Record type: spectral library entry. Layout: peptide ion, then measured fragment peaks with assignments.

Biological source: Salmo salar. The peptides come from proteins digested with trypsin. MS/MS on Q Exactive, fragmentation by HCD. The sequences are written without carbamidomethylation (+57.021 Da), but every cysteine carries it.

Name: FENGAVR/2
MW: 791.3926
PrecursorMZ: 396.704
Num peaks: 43
102.056 4 imm(E)
103.055 3
110.072 1
120.081 100 imm(F)
129.102 3
130.086 4
136.076 1
144.081 1
147.113 2
171.091 1
172.072 2 internal NG
175.106 2
175.119 14 y1
186.091 10
187.143 2
203.103 1
204.103 2
211.095 1
220.616 1
225.109 4
226.082 2
231.114 1
238.121 1
241.622 1
243.109 5 internal NGA
249.123 34 a2
257.161 4 y2-NH3
274.187 3 y2
277.119 9 b2
283.106 1
309.118 1
342.176 1 internal NGAV
345.226 2 y3
385.221 2 y4-NH3
402.247 9 y4
482.238 1
499.263 9 y5-NH3
516.289 44 y5
527.263 1
627.316 4 y6-H2O
628.308 4 y6-NH3
645.331 16 y6
656.302 1
Certainty: 0.99

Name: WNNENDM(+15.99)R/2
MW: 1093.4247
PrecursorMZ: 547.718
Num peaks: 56
110.071 4
129.102 6
130.065 18
130.086 2
132.081 18
142.065 4
147.112 3
148.295 2
159.091 100 imm(W)
160.075 5
170.060 47
175.119 10 y1
187.086 13
201.102 2
214.097 16
226.081 2
239.080 5
256.108 4
258.156 32 y2-CH4SO
271.643 2
283.118 3 b2-H2O
284.102 36 b2-NH3
301.129 7 b2
311.113 2
322.153 23 y2
373.181 4 y3-CH4SO
381.118 4
381.710 2
398.150 3 b3-NH3
432.695 2
437.180 3 y3
439.797 2
453.162 2
470.191 3
482.164 4
487.224 8 y4-CH4SO
490.181 2
499.189 2
510.159 3
521.305 2
522.181 3
551.221 9 y4
598.258 3
598.426 2
616.266 7 y5-CH4SO
680.268 3 y5
713.283 4
714.797 2
716.744 2
730.312 22 y6-CH4SO
794.306 12 y6
827.322 7
844.354 16 y7-CH4SO
855.309 3
908.345 8 y7
1009.602 2
Certainty: 0.99